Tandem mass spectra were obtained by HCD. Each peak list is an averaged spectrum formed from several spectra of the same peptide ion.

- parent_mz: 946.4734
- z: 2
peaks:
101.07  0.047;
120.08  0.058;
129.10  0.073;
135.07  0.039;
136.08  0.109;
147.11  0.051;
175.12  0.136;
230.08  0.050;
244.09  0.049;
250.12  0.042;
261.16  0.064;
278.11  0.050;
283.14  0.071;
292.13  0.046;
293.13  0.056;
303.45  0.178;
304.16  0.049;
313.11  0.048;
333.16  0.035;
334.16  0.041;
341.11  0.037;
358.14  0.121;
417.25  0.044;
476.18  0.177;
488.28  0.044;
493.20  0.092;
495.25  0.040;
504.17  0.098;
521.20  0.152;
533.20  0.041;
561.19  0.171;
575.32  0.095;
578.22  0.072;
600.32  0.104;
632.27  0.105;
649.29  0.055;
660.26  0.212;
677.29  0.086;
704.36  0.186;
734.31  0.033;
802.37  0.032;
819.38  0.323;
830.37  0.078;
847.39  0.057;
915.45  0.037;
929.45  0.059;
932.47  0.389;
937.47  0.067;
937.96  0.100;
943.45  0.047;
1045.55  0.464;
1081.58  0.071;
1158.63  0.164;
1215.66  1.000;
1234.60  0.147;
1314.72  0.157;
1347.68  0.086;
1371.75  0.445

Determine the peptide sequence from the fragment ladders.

The neutral mass is 1890.932 Da for the 2+ precursor at m/z 946.4734.

y ladder from the C-terminus, baseline water + proton = 19.018:
y1 175.12: +156.10 = R
y2 304.16: +129.04 = E
y3 417.25: +113.09 = L/I
y4 488.28: +71.03 = A
y5 575.32: +87.04 = S
y6 704.36: +129.04 = E
y7 819.38: +115.02 = D
y8 932.47: +113.09 = L/I
y9 1045.55: +113.08 = L/I
y10 1158.63: +113.08 = L/I
y11 1215.66: +57.03 = G
y12 1314.72: +99.06 = V
y13 1371.75: +57.03 = G
Beyond the last y ion, up to the whole peptide (MH+): 520.19 = a gap, left open

Here is the b series, read from the N-terminus and starting from a proton (1.007):
b ion 244.09: +243.08 = a mass that would fit D + Q, or E + N, or G + W
b ion 358.14: +114.05 = N
b ion 521.20: +163.06 = Y
b ion 578.22: +57.02 = G
b ion 677.29: +99.07 = V
b ion 734.31: +57.02 = G
b ion 847.39: +113.08 = L/I

From these steps alone: [gap 243.08]NYGVGLLLDESALER. Each L may be isoleucine.

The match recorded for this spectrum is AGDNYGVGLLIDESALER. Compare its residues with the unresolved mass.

AGD accounts for the 243.08 gap (calc. 243.086).
The whole peptide comes to 1890.932 Da, against 1890.932 measured.

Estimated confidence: confident
Fragment ions: a2 101.07; Y immonium 136.08; y1 175.12; DN internal 230.08; b3 244.09; NY-CO internal 250.12; NY internal 278.11; y2 304.16; b4-NH3 341.11; b4 358.14; y3 417.25; y4 488.28; a5 493.20; b5-NH3 504.17; b5 521.20; b6-NH3 561.19; y5 575.32; b6 578.22; a7 649.29; b7-NH3 660.26; b7 677.29; y6 704.36; b8 734.31; y7 819.38; b9-NH3 830.37; b9 847.39; y8 932.47; p-H2O^2+ 937.47; p-NH3^2+ 937.96; b10-NH3 943.45; y9 1045.55; y10 1158.63; y11 1215.66; y12 1314.72; y13 1371.75